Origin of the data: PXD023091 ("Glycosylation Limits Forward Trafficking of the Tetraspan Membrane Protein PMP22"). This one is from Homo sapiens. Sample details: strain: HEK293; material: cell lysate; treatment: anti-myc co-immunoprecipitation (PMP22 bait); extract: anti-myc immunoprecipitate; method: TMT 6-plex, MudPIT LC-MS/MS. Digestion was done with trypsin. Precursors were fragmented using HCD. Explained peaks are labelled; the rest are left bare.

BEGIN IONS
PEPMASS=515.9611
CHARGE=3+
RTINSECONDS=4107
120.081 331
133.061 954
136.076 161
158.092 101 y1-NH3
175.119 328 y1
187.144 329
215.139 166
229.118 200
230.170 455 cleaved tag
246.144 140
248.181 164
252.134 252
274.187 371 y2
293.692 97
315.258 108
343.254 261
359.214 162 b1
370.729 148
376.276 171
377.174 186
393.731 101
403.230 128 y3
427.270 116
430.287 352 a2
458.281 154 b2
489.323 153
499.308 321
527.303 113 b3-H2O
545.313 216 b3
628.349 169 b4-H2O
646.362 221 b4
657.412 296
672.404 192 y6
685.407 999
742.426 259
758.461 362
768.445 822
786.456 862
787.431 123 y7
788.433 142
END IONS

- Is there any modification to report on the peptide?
  Yes. What should be reported: a TMT 6/10/11-plex tag on the N-terminus.

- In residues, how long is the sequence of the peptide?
  12 residues long.

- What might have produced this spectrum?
  (+229.16)-EVSTLDGVLEVR
P(correct): 99%
Also possible: none

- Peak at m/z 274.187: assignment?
  The signal at m/z 274.187 corresponds to y2, namely the last 2 residues (VR), charge 1+.

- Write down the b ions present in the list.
  b1, b2, b3 and b4.

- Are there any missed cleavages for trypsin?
  Count: 0.